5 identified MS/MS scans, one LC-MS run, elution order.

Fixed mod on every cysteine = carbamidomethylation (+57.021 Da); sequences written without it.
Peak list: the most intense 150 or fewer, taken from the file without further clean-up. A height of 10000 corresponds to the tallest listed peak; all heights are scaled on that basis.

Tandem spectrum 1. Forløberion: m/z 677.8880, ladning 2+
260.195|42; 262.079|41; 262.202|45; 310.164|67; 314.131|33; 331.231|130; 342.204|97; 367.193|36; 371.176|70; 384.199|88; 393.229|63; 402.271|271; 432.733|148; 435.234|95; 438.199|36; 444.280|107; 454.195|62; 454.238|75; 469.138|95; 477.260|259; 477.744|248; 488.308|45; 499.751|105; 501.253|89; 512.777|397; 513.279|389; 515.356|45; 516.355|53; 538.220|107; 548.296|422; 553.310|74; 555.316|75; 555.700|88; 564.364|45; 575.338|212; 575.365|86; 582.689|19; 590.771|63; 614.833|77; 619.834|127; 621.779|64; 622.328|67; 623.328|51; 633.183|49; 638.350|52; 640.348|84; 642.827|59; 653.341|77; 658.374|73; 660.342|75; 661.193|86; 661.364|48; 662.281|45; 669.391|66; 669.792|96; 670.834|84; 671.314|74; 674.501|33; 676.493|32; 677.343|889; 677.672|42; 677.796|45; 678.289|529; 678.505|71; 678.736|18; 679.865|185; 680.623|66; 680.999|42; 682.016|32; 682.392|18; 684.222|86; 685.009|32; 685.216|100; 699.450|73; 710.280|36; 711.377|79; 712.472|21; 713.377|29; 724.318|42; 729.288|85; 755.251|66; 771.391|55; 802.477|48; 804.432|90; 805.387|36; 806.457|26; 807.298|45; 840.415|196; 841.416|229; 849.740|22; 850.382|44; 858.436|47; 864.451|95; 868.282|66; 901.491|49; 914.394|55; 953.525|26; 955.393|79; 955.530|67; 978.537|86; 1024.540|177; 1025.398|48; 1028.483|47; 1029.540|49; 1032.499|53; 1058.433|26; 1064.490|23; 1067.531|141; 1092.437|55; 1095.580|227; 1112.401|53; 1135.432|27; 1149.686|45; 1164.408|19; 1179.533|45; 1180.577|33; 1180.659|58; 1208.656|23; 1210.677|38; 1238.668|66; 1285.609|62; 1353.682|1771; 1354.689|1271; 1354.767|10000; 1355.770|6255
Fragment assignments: 260.195 y2+ +LK; 331.231 y3+ +A; 402.271 y4+ +A; 515.356 y5+ +I; 802.477 y8+ +SAE; 553.310 b5+; 640.348 b6+ +S; 711.377 b7+ +A; 840.415 b8+ +E; 477.260 b9++ +I; 1024.540 b10+ +A; 512.777 b10++; 1095.580 b11+ +A; 548.296 b11++; 1208.656 b12+ +L; 393.229 y8-NH3++; 1238.668 y12-NH3+; 619.834 y12-NH3++; 622.328 b6-H2O+; 1354.767 precursor+; 513.279 b10++ iso1; 623.328 b6-H2O+ iso1; 1355.770 precursor+ iso1
ID: VRAPESAEIAALK
Conf.: 0.90
Error: -0.1 ppm
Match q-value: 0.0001

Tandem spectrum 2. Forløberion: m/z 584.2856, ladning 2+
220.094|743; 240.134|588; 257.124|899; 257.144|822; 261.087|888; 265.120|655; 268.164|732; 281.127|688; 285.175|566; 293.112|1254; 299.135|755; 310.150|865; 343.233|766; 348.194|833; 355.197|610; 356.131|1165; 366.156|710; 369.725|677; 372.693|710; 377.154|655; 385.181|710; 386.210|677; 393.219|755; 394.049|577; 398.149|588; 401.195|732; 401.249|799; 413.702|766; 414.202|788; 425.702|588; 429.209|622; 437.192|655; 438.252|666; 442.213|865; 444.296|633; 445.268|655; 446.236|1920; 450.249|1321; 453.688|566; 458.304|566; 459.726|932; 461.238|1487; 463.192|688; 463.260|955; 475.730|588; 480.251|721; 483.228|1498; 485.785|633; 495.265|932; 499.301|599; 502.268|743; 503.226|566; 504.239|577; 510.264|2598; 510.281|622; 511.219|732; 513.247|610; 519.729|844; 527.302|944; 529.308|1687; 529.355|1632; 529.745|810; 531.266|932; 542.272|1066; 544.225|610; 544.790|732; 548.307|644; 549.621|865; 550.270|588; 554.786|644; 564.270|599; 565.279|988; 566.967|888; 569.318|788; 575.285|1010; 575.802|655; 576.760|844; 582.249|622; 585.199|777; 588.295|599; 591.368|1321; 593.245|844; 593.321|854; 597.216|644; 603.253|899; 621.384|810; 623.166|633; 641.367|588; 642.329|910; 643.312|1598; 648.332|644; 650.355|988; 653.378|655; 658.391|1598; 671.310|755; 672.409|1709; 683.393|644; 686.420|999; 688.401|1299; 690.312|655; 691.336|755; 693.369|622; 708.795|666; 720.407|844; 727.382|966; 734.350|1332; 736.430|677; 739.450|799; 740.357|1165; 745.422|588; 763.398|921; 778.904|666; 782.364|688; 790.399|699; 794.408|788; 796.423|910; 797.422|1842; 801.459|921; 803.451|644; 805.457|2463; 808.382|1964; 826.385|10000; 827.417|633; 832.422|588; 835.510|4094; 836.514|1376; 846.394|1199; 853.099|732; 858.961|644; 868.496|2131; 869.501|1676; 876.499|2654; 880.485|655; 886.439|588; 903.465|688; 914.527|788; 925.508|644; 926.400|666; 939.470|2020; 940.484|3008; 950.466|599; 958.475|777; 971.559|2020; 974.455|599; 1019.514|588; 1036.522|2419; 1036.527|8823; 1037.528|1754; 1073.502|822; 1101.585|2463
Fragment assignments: 393.219 y3+ +FAR; 450.249 y4+ +G; 826.385 y8+; 413.702 y8++; 939.470 y9+ +L; 1036.522 y10+ +P; 429.209 b4+; 808.382 y8-H2O+; 461.238 y9-H2O++; 1019.514 y10-NH3+; 575.285 precursor-H2O++; 414.202 y8++ iso1; 1037.528 y10+ iso1
ID: MPLSGMTGFAR
Conf.: 0.99
Error: -0.8 ppm
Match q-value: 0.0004

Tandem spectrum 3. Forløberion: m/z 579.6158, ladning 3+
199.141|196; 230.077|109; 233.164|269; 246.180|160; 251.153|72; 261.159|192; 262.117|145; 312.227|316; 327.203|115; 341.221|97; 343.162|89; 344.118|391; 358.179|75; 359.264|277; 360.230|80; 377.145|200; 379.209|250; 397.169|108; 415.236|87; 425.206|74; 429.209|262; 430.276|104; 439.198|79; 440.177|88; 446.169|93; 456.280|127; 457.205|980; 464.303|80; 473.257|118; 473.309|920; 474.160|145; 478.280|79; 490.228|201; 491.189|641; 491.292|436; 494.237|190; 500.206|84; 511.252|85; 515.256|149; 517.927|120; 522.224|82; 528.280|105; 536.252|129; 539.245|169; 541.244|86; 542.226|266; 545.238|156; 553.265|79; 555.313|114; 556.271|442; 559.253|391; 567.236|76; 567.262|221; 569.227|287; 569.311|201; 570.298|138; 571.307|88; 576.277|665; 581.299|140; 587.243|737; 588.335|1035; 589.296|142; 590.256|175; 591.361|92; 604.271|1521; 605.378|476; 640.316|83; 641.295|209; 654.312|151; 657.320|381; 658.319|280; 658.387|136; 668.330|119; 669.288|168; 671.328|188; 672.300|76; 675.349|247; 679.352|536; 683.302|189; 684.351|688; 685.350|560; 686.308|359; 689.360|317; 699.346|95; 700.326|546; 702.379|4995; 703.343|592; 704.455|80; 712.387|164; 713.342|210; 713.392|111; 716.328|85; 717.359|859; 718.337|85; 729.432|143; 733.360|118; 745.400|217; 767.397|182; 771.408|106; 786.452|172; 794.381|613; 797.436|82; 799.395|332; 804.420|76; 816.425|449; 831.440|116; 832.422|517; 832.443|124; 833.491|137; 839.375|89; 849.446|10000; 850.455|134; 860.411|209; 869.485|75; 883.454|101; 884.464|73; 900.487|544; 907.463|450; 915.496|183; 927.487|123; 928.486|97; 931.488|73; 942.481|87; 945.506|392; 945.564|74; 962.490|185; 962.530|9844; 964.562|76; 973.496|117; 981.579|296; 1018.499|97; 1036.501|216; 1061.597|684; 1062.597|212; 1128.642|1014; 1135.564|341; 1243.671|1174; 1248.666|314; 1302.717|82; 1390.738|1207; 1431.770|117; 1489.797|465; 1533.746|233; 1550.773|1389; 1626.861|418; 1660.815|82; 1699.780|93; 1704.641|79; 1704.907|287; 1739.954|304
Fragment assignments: 478.280 y4+; 712.387 y6+ +PH; 981.579 y8+ +LR; 491.292 y8++; 1128.642 y9+ +F; 1243.671 y10+ +D; 1390.738 y11+ +F; 1550.773 y12+ +C; 1533.746 y12-NH3+; 713.392 y6+ iso1
ID: GECFDFLRPHGFVR
Conf.: 0.90
Error: +0.2 ppm
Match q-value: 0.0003

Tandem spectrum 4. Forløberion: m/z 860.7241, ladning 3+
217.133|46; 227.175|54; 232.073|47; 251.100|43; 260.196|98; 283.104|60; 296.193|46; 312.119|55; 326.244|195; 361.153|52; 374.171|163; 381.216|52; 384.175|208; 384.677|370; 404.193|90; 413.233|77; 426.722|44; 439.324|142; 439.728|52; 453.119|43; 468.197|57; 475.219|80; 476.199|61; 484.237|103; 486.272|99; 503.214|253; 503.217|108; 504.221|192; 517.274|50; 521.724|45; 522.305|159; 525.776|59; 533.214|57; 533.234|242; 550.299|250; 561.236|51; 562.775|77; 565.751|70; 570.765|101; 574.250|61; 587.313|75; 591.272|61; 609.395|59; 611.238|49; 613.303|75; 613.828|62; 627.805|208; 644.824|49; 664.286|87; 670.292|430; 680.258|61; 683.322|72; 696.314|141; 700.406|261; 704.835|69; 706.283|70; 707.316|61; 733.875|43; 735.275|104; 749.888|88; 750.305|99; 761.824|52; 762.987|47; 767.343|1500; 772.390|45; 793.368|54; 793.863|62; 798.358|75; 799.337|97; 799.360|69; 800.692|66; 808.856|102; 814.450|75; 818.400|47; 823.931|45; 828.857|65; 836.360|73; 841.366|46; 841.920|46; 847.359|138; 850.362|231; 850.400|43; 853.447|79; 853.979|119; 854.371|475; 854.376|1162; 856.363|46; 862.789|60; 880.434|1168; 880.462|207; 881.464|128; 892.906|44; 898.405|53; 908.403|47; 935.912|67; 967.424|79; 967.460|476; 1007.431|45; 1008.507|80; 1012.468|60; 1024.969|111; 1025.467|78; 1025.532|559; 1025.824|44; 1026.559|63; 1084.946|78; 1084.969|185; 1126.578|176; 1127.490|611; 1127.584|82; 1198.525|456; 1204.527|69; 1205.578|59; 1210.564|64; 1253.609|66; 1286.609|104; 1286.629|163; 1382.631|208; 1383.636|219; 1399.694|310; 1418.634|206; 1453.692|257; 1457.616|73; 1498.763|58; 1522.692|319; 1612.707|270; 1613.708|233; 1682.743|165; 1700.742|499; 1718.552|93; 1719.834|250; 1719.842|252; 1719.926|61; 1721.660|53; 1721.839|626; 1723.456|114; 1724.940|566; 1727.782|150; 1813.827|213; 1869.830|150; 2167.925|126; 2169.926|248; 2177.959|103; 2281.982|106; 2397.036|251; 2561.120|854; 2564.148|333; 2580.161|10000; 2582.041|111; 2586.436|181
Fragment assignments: 404.193 y3+ +NDR; 533.234 y4+ +E; 670.292 y5+ +H; 854.376 y7+ +SP; 967.460 y8+ +L; 484.237 y8++; 1127.490 y9+ +C; 1198.525 y10+ +A; 664.286 y11++ +E; 1700.742 y14+ +PFE; 935.912 y16++ +GL; 2167.925 y18+ +HC; 413.233 b4+; 550.299 b5+ +H; 767.343 b7+ +CG; 384.175 b7++; 880.434 b8+ +L; 562.775 b10++ +PF; 1253.609 b11+ +E; 1382.631 b12+ +E; 1453.692 b13+ +A; 1813.827 b16+ +CLS; 750.305 y6-NH3+; 836.360 y7-H2O+; 475.219 y8-H2O++; 1682.743 y14-H2O+; 1007.431 y17-NH3++; 798.358 b14-H2O++; 898.405 b16-H2O++; 522.305 a5+; 2580.161 precursor+; 361.153 internal-CLS; 374.171 internal-PFE; 503.214 internal-PFEE; 574.250 internal-PFEEA; 1383.636 b12+ iso1
ID: ALLDHCGLPFEEACLSPHENDR
Conf.: 0.99
Error: -1.1 ppm
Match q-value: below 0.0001

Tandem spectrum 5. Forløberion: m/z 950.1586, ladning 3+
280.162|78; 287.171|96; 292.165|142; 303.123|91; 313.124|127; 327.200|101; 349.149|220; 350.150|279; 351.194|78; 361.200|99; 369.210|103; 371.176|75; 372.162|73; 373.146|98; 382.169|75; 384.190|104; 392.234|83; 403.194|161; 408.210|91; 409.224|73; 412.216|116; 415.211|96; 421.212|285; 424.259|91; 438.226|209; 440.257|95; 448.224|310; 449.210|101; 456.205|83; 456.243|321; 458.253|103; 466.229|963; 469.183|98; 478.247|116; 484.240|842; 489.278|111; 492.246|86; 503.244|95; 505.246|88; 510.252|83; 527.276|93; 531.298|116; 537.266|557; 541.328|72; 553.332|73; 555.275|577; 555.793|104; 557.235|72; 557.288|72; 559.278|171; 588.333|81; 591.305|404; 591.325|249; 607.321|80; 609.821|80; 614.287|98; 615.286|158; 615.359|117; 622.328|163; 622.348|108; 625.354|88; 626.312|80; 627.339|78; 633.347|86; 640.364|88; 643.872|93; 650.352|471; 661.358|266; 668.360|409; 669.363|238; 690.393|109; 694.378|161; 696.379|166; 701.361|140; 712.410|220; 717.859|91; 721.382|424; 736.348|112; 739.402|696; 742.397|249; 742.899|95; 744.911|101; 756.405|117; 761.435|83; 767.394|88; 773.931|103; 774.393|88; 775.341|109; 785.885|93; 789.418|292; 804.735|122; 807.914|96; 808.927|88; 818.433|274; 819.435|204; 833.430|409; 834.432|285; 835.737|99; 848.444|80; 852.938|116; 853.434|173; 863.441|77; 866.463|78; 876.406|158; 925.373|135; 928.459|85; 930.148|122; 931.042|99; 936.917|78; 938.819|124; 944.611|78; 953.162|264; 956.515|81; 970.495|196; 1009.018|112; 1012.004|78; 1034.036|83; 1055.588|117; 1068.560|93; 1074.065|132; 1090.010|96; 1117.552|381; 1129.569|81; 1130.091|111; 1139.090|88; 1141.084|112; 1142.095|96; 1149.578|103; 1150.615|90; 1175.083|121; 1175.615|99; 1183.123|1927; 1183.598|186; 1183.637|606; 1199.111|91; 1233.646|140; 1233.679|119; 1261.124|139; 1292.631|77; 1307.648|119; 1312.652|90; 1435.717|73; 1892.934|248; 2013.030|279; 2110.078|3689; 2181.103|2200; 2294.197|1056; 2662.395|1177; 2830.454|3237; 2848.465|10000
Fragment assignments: 591.305 y6+; 833.430 y8+ +EL; 970.495 y9+ +H; 1117.552 y10+ +F; 559.278 y10++; 717.859 y13++ +SMV; 774.393 y14++ +L; 2013.030 y19+; 2110.078 y20+ +P; 2181.103 y21+ +A; 2294.197 y22+ +L; 1183.123 y23++ +A; 2662.395 y26+ +PTV; 484.240 b5+; 555.275 b6+ +A; 668.360 b7+ +L; 739.402 b8+ +A; 866.463 b18++; 1129.569 b22++; 287.171 y3-H2O+; 503.244 y5-NH3+; 408.210 y8-H2O++; 466.229 b5-H2O+; 537.266 b6-H2O+; 650.352 b7-H2O+; 721.382 b8-H2O+; 818.433 b9-H2O+; 478.247 b10-H2O++; 742.397 b16-H2O++; 807.914 b17-H2O++; 1307.648 b26-NH3++; 456.243 a5+; 640.364 a7+; 2848.465 precursor+; 369.210 internal-PTVA; 553.332 internal-PTVALA; 669.363 b7+ iso1; 742.899 b16-H2O++ iso1; 819.435 b9-H2O+ iso1; 834.432 y8+ iso1
ID: EGPTVALAPHTAVGLSMVFHELATNSAK
Conf.: 0.90
Error: -1.7 ppm
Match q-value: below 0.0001

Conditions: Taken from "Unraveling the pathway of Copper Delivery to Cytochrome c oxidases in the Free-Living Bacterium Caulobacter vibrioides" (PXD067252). Species sampled: Caulobacter vibrioides NA1000. Recorded for this sample: strain: NA1000; material: whole cells. The digesting enzyme was trypsin. For these measurements the instrument was timsTOF Pro.